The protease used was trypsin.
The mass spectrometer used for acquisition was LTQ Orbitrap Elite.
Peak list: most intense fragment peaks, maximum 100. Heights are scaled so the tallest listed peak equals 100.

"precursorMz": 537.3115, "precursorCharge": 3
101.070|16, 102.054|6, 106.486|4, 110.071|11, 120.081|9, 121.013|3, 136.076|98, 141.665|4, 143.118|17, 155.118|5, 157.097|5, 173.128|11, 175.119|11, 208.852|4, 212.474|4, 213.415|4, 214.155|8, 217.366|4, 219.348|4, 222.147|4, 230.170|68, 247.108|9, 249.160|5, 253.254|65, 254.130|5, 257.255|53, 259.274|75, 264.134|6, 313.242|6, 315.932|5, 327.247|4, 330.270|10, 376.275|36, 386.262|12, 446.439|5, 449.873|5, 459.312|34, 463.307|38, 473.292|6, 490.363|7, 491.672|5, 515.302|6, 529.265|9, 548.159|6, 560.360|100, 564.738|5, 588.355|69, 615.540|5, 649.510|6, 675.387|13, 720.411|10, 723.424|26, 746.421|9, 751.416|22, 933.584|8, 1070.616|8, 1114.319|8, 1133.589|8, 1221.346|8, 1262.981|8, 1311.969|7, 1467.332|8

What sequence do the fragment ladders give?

Precursor m/z = 537.3115, charge = 3+, neutral mass = 1608.913 Da.

The y ions, taken from the C-terminus, build up from water plus a proton (19.018):
y1 376.275: +357.257 = K(+229.16)
y2 463.307: +87.032 = S
y3 560.360: +97.053 = P
y4 675.387: +115.027 = D
y5 746.421: +71.034 = A
Last y -> MH+ (whole peptide): 863.50 = an open gap

From the N-terminus, the b series, with one proton (1.007) as its origin:
b2 459.312: +458.305 = a gap that fits K(+229.16) + T (order open)
b3 588.355: +129.043 = E
b4 751.416: +163.061 = Y

Given the precursor mass, the b ion at 751.416 and the y ion at 746.421 break bonds that are 113.09 apart: L/I

These steps get as far as [gap 458.305]EYLADPSK(+229.16), leaving the gaps open. L is written for L/I.

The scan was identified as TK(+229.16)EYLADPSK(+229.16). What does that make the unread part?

458.305 = TK(+229.16) (calculated 458.306)
Its calculated mass is 1608.913 Da, and the precursor gives 1608.913.

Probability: 0.99
Peak annotations: 560.360 = y3+; 136.076 = imm. Y; 588.355 = b3+; 230.170 = tag ion; 463.307 = y2+; 376.275 = y1+; 459.312 = b2+; 723.424 = a4+; 751.416 = b4+; 675.387 = y4+; 746.421 = y5+; 102.054 = imm. E